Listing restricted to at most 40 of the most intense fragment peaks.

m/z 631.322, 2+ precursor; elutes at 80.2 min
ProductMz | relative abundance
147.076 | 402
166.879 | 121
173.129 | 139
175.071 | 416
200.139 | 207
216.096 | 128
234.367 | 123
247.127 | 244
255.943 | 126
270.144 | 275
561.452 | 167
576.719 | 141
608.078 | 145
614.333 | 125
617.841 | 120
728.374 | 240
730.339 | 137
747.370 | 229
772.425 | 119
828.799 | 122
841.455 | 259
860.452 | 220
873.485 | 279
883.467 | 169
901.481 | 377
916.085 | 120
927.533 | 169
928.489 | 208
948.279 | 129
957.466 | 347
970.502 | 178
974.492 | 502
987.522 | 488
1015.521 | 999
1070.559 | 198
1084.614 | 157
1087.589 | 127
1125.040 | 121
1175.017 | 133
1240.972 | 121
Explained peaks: 247.13 -> y(2)+; 747.37 -> y(6)+; 860.45 -> y(7)+; 974.49 -> y(8)+; 1087.59 -> y(9)+; 175.07 -> b(2)+; 901.48 -> b(8)+; 1015.52 -> b(9)+; 730.34 -> y(6)-NH3+; 957.47 -> y(8)-NH3+; 1070.56 -> y(9)-NH3+; 270.14 -> b(3)-H2O+; 883.47 -> b(8)-H2O+; 147.08 -> a(2)+; 873.49 -> a(8)+; 987.52 -> a(9)+
Sequence: SSLNLRETNLD
Match confidence: 98%
Also possible: -
Elemental formula: C51H88N16O21
Calculated monoisotopic mass: 1260.6310 Da
Cleavages seen: 6 of 10
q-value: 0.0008
Protein: Vimentin (VIM, P08670)
Residues: 419-429
Organism: Homo sapiens
Order not shown by the fragments: R6-T8, L10-D11

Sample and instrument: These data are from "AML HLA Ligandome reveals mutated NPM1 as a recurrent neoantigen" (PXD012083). Sample origin: Homo sapiens. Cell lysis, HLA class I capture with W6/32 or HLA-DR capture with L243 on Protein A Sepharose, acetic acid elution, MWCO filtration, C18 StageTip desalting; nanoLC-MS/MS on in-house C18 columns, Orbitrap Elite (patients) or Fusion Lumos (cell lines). The peptides under study were measured in the absence of a protease digestion step. Fragmentation by HCD.